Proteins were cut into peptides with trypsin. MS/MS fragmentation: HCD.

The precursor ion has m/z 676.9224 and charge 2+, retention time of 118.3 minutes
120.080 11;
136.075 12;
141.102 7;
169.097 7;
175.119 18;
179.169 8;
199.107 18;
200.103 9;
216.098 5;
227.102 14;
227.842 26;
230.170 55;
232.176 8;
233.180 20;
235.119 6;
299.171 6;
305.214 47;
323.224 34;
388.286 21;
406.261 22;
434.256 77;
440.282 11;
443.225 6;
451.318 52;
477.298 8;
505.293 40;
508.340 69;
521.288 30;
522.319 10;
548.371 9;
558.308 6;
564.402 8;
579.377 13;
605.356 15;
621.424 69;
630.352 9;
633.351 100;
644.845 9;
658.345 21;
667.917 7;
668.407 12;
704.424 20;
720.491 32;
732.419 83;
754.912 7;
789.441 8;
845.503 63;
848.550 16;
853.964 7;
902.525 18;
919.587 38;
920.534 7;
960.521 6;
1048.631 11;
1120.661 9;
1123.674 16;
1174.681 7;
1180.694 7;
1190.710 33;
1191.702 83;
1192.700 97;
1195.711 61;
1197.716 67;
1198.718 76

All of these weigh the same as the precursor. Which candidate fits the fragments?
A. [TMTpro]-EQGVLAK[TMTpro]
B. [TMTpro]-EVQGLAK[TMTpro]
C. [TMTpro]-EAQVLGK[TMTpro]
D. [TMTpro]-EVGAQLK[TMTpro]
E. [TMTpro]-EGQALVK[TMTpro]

Candidate C. Totals of matched b and y ions: 4 for A, 4 for B, 12 for C, 6 for D and 4 for E.

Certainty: very high
Assignments:
451.318,y1
508.340,y2
621.424,y3
720.491,y4
848.550,y5
919.587,y6
434.256,b1
505.293,b2
633.351,b3
732.419,b4
845.503,b5
902.525,b6
406.261,a1
477.298,a2
605.356,a3
704.424,a4
667.917,p-18(2+)
668.407,p-17(2+)
200.103,int AQ
299.171,int AQV
305.214,tag ion